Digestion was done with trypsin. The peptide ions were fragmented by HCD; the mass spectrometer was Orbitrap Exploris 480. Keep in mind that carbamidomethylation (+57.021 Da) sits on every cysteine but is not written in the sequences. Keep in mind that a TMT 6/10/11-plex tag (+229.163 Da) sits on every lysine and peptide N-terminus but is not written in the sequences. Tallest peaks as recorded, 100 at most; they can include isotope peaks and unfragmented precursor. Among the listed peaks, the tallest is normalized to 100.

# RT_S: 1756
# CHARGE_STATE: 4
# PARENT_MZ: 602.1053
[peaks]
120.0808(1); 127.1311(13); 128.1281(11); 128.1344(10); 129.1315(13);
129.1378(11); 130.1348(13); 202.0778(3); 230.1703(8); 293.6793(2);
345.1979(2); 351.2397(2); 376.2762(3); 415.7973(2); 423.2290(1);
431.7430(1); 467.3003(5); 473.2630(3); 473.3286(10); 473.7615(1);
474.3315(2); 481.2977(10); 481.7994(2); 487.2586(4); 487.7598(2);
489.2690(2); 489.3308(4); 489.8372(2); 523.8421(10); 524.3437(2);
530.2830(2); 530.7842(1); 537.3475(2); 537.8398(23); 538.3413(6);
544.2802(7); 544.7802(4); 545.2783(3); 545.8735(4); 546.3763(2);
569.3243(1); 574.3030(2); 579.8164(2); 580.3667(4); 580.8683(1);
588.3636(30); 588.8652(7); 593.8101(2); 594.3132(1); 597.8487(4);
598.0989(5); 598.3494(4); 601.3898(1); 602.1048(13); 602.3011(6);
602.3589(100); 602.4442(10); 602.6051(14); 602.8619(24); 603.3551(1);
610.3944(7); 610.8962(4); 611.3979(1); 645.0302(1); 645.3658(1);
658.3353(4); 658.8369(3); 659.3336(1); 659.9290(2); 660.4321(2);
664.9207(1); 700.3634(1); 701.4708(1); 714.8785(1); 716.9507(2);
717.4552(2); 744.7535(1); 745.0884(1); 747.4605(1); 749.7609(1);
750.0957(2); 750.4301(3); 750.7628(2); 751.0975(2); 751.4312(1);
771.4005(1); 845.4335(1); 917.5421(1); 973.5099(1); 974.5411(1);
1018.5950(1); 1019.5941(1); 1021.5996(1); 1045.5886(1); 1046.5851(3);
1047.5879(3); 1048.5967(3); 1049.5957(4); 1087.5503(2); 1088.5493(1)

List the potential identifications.
- RAEMAGQNVEIFKPK (secure, 99%)

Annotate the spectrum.
120.08 Imm-F, 127.13 reporter, 128.13 reporter, 128.13 reporter, 129.13 reporter, 129.14 reporter, 130.13 reporter, 230.17 cleaved tag, 293.68 b3++, 376.28 y1+, 415.80 y3++, 423.23 b6++, 473.33 y2+, 474.33 y2+ M+1, 487.26 b7++, 487.76 b7++ M+1, 489.27 int. VEIF, 489.33 y4++, 489.84 y4++ M+1, 544.28 b8++, 544.78 b8++ M+1, 545.28 b8++ M+2, 545.87 y5++, 546.38 y5++ M+1, 569.32 b3-NH3+, 593.81 b9++, 594.31 b9++ M+1, 597.85 parent-NH3++++, 598.10 parent-NH3++++ M+1, 598.35 parent-NH3++++ M+2, 602.10 parent++++, 610.39 y6++, 610.90 y6++ M+1, 611.40 y6++ M+2, 645.03 b13+++, 645.37 b13+++ M+1, 658.34 b10++, 658.84 b10++ M+1, 659.33 b10++ M+2, 659.93 y7++, 660.43 y7++ M+1, 700.36 b4-NH3+, 714.88 b11++, 716.95 y8++, 717.46 y8++ M+1, 747.46 int. EIFK, 771.40 b5-NH3+, 973.51 b7+, 1087.55 b8+, 1088.55 b8+ M+1

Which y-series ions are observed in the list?
y1, y2, y3, y4, y5, y6, y7 and y8.

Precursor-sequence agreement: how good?
Expected m/z 602.1040; deviation +2.1 ppm.

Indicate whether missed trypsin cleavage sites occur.
1 (after R1).

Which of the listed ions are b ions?
b3, b6, b7, b8, b9, b10, b11 and b13.